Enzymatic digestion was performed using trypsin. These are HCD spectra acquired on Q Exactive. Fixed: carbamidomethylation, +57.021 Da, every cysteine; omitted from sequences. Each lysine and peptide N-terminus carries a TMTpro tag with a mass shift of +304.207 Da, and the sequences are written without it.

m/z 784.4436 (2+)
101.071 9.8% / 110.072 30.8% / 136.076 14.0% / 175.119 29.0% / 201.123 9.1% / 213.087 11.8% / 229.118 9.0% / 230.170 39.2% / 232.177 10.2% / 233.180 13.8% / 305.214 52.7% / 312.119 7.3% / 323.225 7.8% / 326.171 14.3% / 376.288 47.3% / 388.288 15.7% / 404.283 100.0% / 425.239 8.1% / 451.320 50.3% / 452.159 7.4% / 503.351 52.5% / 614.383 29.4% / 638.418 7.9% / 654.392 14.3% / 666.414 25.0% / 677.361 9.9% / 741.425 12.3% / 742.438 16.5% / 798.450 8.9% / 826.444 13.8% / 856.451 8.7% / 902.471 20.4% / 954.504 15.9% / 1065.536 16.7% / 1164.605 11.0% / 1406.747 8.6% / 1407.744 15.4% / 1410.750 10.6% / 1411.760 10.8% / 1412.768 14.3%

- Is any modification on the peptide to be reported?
  No modification to report.

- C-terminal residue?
  K, that is, lysine.

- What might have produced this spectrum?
  VVYCQYK, 0.99

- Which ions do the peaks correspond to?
  451.320 y1, 614.383 y2, 742.438 y3, 902.471 y4, 1065.536 y5, 1164.605 y6, 404.283 b1, 503.351 b2, 666.414 b3, 826.444 b4, 954.504 b5, 376.288 a1, 638.418 a3, 798.450 a4, 452.159 int. YCQ, 101.071 Q immonium, 136.076 Y immonium, 305.214 whole tag

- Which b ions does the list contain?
  b1, b2, b3, b4 and b5.